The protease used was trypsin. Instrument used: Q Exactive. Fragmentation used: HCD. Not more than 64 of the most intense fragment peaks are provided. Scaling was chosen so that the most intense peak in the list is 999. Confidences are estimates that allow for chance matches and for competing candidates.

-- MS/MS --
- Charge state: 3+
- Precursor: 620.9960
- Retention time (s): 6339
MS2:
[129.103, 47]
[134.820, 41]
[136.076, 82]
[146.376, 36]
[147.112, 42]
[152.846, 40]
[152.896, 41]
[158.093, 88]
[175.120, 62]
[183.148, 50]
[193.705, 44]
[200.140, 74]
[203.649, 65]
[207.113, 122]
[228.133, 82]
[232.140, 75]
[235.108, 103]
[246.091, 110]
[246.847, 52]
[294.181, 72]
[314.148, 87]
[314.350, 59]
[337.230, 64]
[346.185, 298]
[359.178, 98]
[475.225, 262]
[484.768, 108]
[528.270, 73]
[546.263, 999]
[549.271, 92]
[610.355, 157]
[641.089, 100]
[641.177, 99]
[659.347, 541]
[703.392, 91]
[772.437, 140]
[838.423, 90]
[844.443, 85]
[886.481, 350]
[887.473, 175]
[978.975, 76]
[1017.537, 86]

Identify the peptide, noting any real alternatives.
1. FSPLTANLMNLLAENGR, probability 0.99

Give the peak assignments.
175.12 -> y1 | 232.14 -> y2 | 346.19 -> y3 | 475.23 -> y4 | 546.26 -> y5 | 659.35 -> y6 | 772.44 -> y7 | 886.48 -> y8 | 235.11 -> b2 | 844.44 -> b8 | 158.09 -> y1-NH3 | 314.15 -> b3-H2O | 207.11 -> a2 | 200.14 -> int NL-CO | 228.13 -> int NL | 246.09 -> int MN | 610.36 -> int PLTANL

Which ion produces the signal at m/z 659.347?
m/z 659.347 corresponds to y6, i.e. the last 6 residues (LAENGR), charge 1+.

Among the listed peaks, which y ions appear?
y1, y2, y3, y4, y5, y6, y7 and y8.

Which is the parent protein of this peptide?
ATP synthase peripheral stalk subunit OSCP, mitochondrial (Atp5po, Q9DB20), residues 101 to 117.